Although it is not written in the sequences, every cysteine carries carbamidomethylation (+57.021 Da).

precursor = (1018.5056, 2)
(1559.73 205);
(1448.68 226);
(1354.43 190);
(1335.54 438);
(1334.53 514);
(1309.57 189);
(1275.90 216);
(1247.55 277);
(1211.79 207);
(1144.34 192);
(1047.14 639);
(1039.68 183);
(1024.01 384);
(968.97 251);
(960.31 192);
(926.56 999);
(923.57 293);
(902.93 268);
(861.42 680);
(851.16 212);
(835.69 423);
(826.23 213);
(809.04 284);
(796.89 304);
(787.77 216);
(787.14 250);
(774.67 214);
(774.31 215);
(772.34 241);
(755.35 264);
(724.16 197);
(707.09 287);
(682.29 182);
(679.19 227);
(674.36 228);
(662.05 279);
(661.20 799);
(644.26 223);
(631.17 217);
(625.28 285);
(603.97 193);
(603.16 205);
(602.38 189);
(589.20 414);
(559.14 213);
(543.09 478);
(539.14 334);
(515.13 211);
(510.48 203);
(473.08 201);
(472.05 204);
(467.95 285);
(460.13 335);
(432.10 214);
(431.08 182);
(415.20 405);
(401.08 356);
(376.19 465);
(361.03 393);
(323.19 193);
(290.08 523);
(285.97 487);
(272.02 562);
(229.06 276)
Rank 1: SSDAVEISTDGLSIGEVTQK
Match confidence: high
Modifications: none
Elemental formula: C84H142N22O36
Calculated mass: 2034.9957 Da
Precursor error: +0.5 ppm
Bond coverage: 10 of 19
Source protein: Bifunctional pantoate ligase/cytidylate kinase (panC/cmk, Q110U9)
Protein positions: 490-509
Species: Trichodesmium erythraeum
Observed mass: 2034.997 Da
Stretches of unproven order: S1-D3, T9-L12, G15-V17, T18-K20
Peaks accounted for:
(1559.73 205) y15-NH3;
(1448.68 226) ?;
(1354.43 190) ?;
(1335.54 438) y13 iso1;
(1334.53 514) y13;
(1309.57 189) ?;
(1275.90 216) ?;
(1247.55 277) y12;
(1211.79 207) ?;
(1144.34 192) ?;
(1047.14 639) ?;
(1039.68 183) ?;
(1024.01 384) ?;
(968.97 251) ?;
(960.31 192) ?;
(926.56 999) ?;
(923.57 293) ?;
(902.93 268) ?;
(861.42 680) y8;
(851.16 212) ?;
(835.69 423) ?;
(826.23 213) ?;
(809.04 284) ?;
(796.89 304) ?;
(787.77 216) ?;
(787.14 250) ?;
(774.67 214) ?;
(774.31 215) y7;
(772.34 241) ?;
(755.35 264) ?;
(724.16 197) ?;
(707.09 287) ?;
(682.29 182) ?;
(679.19 227) ?;
(674.36 228) a7;
(662.05 279) y6 iso1;
(661.20 799) y6;
(644.26 223) y6-NH3;
(631.17 217) ?;
(625.28 285) ?;
(603.97 193) ?;
(603.16 205) ?;
(602.38 189) ?;
(589.20 414) b6;
(559.14 213) ?;
(543.09 478) ?;
(539.14 334) ?;
(515.13 211) ?;
(510.48 203) ?;
(473.08 201) ?;
(472.05 204) ?;
(467.95 285) ?;
(460.13 335) b5;
(432.10 214) a5;
(431.08 182) ?;
(415.20 405) ?;
(401.08 356) ?;
(376.19 465) y3;
(361.03 393) b4;
(323.19 193) ?;
(290.08 523) b3;
(285.97 487) ?;
(272.02 562) b3-H2O;
(229.06 276) ?

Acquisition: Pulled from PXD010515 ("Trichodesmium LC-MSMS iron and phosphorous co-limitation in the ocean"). Origin (species): Trichodesmium erythraeum IMS101. Conditions of this sample: strain: IMS101. The protein sample was treated with trypsin for digestion. The mass spectrometer used for acquisition was Orbitrap Fusion. Low-resolution MS/MS; allow 0.5 m/z on fragment masses.